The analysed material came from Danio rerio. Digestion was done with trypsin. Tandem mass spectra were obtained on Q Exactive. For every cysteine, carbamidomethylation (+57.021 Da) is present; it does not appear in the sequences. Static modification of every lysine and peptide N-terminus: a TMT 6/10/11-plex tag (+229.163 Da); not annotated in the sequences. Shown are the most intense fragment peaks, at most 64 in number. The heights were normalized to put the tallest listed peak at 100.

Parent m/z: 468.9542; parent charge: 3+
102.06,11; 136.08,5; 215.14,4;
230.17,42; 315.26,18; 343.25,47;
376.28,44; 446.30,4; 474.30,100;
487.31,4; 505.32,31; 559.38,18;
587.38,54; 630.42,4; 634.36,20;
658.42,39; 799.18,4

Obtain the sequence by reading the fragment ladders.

A precursor at m/z 468.9542 with charge 3+ means a neutral mass of 1403.841 Da.

Start at 19.018 (water plus a proton) and follow the y series from the C-terminus:
y1 376.28: +357.26 = K(+229.16)
y2 505.32: +129.04 = E
y3 634.36: +129.04 = E
From the end of the y ladder to the whole peptide (MH+): 770.49 = an unresolved gap

Starting from a proton (1.007), the b series reads from the N-terminus:
b1 343.25: +342.24 = L/I with the terminal +229.16
b2 474.30: +131.05 = M
b3 587.38: +113.08 = L/I
b4 658.42: +71.04 = A

Given the precursor mass, the b ion at 658.42 and the y ion at 634.36 break bonds that are 113.08 apart: L/I

Matched to LMIALEEK, 1403.846 Da calc. The masses do not tell L from I, so that choice is not read from the ladders.

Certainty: confident
Peak assignments: 102.06 = immonium E, 230.17 = intact tag, 315.26 = a(1), 343.25 = b(1), 376.28 = y(1), 446.30 = a(2), 474.30 = b(2), 487.31 = y(2)-H2O, 505.32 = y(2), 559.38 = a(3), 587.38 = b(3), 630.42 = a(4), 634.36 = y(3), 658.42 = b(4)